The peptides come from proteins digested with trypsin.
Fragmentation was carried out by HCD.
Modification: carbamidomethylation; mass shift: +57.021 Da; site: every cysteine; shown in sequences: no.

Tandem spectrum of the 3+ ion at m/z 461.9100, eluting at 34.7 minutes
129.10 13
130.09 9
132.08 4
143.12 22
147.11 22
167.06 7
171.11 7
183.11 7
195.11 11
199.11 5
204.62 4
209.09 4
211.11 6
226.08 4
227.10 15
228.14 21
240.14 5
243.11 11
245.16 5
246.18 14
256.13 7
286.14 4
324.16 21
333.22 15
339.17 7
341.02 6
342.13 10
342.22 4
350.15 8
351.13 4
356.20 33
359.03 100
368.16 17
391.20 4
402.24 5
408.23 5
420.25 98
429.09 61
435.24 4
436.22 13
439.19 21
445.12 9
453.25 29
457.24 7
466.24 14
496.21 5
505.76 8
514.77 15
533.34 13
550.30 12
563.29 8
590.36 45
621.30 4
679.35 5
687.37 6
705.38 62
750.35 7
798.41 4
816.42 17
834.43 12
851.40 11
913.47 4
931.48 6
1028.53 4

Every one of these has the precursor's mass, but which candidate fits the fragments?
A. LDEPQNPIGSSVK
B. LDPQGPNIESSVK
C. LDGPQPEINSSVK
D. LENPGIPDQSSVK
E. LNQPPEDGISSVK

Choice E, LNQPPEDGISSVK. Matching b and y ions: 5 for A, 4 for B, 5 for C, 4 for D and 18 for E.

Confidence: good
Interpreted peaks:
129.10: y(1)-H2O
130.09: y(1)-NH3
143.12: GI-CO internal
147.11: y(1)
171.11: GI internal
195.11: PP internal
199.11: PE-CO internal
209.09: PE-H2O internal
211.11: b(2)-NH3
227.10: PE internal
228.14: b(2)
243.11: NQ internal
246.18: y(2)
286.14: DGI internal
324.16: PPE internal
333.22: y(3)
339.17: b(3)-NH3
342.13: PED internal
356.20: b(3)
402.24: y(4)-H2O
420.25: y(4)
435.24: b(4)-H2O
436.22: b(4)-NH3
439.19: PPED internal
453.25: b(4)
457.24: y(9)-H2O^2
466.24: y(9)^2
496.21: PPEDG internal
505.76: y(10)-H2O^2
514.77: y(10)^2
533.34: y(5)
550.30: b(5)
590.36: y(6)
679.35: b(6)
687.37: y(7)-H2O
705.38: y(7)
816.42: y(8)-H2O
834.43: y(8)
851.40: b(8)
913.47: y(9)-H2O
931.48: y(9)
1028.53: y(10)